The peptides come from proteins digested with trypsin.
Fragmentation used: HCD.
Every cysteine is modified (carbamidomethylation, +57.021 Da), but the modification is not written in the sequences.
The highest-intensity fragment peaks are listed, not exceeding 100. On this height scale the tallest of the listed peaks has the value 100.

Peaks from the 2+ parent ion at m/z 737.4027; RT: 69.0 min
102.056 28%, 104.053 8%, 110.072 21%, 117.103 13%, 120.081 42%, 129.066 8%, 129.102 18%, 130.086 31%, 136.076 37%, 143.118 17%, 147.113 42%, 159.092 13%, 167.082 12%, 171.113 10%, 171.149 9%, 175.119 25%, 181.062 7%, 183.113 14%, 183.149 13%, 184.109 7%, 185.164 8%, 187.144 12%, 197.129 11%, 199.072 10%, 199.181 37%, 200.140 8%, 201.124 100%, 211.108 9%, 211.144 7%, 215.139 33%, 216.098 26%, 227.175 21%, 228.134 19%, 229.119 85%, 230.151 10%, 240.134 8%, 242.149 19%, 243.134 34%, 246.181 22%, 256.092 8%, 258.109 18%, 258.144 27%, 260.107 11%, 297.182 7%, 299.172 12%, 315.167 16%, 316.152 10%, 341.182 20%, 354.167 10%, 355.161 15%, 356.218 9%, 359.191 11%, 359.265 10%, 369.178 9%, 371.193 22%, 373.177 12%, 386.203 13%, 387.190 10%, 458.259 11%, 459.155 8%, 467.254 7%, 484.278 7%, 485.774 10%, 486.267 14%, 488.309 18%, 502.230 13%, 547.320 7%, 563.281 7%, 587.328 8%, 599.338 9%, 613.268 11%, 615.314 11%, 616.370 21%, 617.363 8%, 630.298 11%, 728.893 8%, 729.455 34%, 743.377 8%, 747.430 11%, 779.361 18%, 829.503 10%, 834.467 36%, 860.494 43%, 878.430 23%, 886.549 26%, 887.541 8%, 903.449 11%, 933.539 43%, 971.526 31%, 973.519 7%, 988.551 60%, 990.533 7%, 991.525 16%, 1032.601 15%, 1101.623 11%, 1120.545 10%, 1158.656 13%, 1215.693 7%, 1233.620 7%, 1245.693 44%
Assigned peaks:
* 147.113 = y1
* 246.181 = y2
* 359.265 = y3
* 488.309 = y4
* 616.370 = y5
* 729.455 = y6
* 860.494 = y7
* 988.551 = y8
* 1101.623 = y9
* 1158.656 = y10
* 1245.693 = y11
* 229.119 = b2
* 316.152 = b3
* 373.177 = b4
* 129.102 = y1-H2O
* 130.086 = y1-NH3
* 599.338 = y5-NH3
* 356.218 = y6-H2O^2
* 971.526 = y8-NH3
* 485.774 = y8-H2O^2
* 486.267 = y8-NH3^2
* 211.108 = b2-H2O
* 355.161 = b4-H2O
* 201.124 = a2
* 728.893 = prec-NH3^2
* 240.134 = SGI-H2O internal
* 258.144 = SGI internal
* 299.172 = GIQ internal
* 371.193 = LQE internal
* 386.203 = SGIQ internal
* 387.190 = Q[Deamidated]SGI internal
* 484.278 = LQEI internal
* 502.230 = MLQE internal
* 102.056 = imm E
* 104.053 = imm M
Candidate: VQ[Deamidated]SGIQMLQEIVK, confident
Chemical formula: C64H112N16O21S
Share of listed intensity explained: 46%
Backbone bonds with an ion: 11 of 12
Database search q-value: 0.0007
Neutral mass: 1472.791 Da
Residues whose order the peaks leave open: V1-Q2